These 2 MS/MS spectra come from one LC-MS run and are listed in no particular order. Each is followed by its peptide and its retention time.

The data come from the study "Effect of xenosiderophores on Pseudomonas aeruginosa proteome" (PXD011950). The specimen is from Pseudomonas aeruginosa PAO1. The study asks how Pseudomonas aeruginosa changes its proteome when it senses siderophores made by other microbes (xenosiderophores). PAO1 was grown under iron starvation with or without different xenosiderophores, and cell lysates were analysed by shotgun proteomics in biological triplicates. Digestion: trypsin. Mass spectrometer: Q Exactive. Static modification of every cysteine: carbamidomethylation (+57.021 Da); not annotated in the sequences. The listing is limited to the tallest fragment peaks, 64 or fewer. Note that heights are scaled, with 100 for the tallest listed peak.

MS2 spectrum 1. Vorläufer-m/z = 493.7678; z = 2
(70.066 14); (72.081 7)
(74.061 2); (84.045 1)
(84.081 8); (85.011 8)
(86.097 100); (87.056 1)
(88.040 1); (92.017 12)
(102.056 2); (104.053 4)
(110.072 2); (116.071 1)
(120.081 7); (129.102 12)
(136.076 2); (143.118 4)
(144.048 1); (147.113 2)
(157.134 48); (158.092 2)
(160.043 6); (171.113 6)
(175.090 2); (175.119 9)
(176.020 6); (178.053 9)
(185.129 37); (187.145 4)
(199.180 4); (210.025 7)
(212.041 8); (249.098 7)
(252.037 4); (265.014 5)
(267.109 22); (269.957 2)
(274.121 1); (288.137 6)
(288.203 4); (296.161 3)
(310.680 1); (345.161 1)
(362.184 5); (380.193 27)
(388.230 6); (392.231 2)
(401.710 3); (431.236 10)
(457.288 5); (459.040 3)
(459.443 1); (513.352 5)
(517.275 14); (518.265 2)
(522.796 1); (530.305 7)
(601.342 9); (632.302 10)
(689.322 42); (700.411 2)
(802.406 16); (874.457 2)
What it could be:
1. ALIGN(+0.98)EVNR, probability 99%
Interpreted peaks:
(70.066 14) "n/a"; (72.081 7) "V immonium"
(74.061 2) "n/a"; (84.045 1) "E-H2O immonium"
(84.081 8) "n/a"; (85.011 8) "n/a"
(86.097 100) "L/I immonium"; (87.056 1) "N immonium"
(88.040 1) "n/a"; (92.017 12) "n/a"
(102.056 2) "E immonium"; (104.053 4) "n/a"
(110.072 2) "n/a"; (116.071 1) "n/a"
(120.081 7) "n/a"; (129.102 12) "n/a"
(136.076 2) "n/a"; (143.118 4) "internal-IG-CO"
(144.048 1) "n/a"; (147.113 2) "n/a"
(157.134 48) "a2"; (158.092 2) "y1-NH3"
(160.043 6) "n/a"; (171.113 6) "internal-IG"
(175.090 2) "n/a"; (175.119 9) "y1"
(176.020 6) "n/a"; (178.053 9) "n/a"
(185.129 37) "b2"; (187.145 4) "n/a"
(199.180 4) "n/a"; (210.025 7) "n/a"
(212.041 8) "n/a"; (249.098 7) "n/a"
(252.037 4) "n/a"; (265.014 5) "n/a"
(267.109 22) "n/a"; (269.957 2) "n/a"
(274.121 1) "n/a"; (288.137 6) "n/a"
(288.203 4) "n/a"; (296.161 3) "n/a"
(310.680 1) "n/a"; (345.161 1) "y6 2+"
(362.184 5) "n/a"; (380.193 27) "n/a"
(388.230 6) "y3"; (392.231 2) "n/a"
(401.710 3) "y7 2+"; (431.236 10) "n/a"
(457.288 5) "n/a"; (459.040 3) "n/a"
(459.443 1) "n/a"; (513.352 5) "n/a"
(517.275 14) "y4"; (518.265 2) "n/a"
(522.796 1) "n/a"; (530.305 7) "n/a"
(601.342 9) "n/a"; (632.302 10) "y5"
(689.322 42) "y6"; (700.411 2) "n/a"
(802.406 16) "y7"; (874.457 2) "n/a"
Retention time: 58.7 min

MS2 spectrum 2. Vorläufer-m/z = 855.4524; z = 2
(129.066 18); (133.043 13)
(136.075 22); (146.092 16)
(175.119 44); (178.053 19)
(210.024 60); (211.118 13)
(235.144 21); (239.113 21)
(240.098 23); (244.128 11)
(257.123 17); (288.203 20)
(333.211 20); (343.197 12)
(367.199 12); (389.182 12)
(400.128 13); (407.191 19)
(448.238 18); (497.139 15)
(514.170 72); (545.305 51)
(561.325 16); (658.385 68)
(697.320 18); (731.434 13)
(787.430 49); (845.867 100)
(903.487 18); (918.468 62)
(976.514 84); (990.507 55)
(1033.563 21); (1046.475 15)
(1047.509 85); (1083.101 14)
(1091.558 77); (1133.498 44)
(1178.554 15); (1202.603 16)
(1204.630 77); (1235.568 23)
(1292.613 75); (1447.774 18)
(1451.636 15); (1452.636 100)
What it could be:
1. VYSGVLTSGDAVLN(+0.98)SVK, probability 99%
Interpreted peaks:
(129.066 18) "n/a"; (133.043 13) "n/a"
(136.075 22) "Y immonium"; (146.092 16) "n/a"
(175.119 44) "n/a"; (178.053 19) "n/a"
(210.024 60) "n/a"; (211.118 13) "n/a"
(235.144 21) "a2"; (239.113 21) "n/a"
(240.098 23) "n/a"; (244.128 11) "internal-SGV"
(257.123 17) "n/a"; (288.203 20) "n/a"
(333.211 20) "y3"; (343.197 12) "n/a"
(367.199 12) "n/a"; (389.182 12) "b4-H2O"
(400.128 13) "n/a"; (407.191 19) "b4"
(448.238 18) "y4"; (497.139 15) "n/a"
(514.170 72) "n/a"; (545.305 51) "n/a"
(561.325 16) "y5"; (658.385 68) "n/a"
(697.320 18) "n/a"; (731.434 13) "y7"
(787.430 49) "n/a"; (845.867 100) "n/a"
(903.487 18) "y9"; (918.468 62) "n/a"
(976.514 84) "n/a"; (990.507 55) "y10"
(1033.563 21) "n/a"; (1046.475 15) "n/a"
(1047.509 85) "n/a"; (1083.101 14) "n/a"
(1091.558 77) "y11"; (1133.498 44) "n/a"
(1178.554 15) "n/a"; (1202.603 16) "n/a"
(1204.630 77) "y12"; (1235.568 23) "n/a"
(1292.613 75) "n/a"; (1447.774 18) "y15"
(1451.636 15) "n/a"; (1452.636 100) "n/a"
Retention time: 95.9 min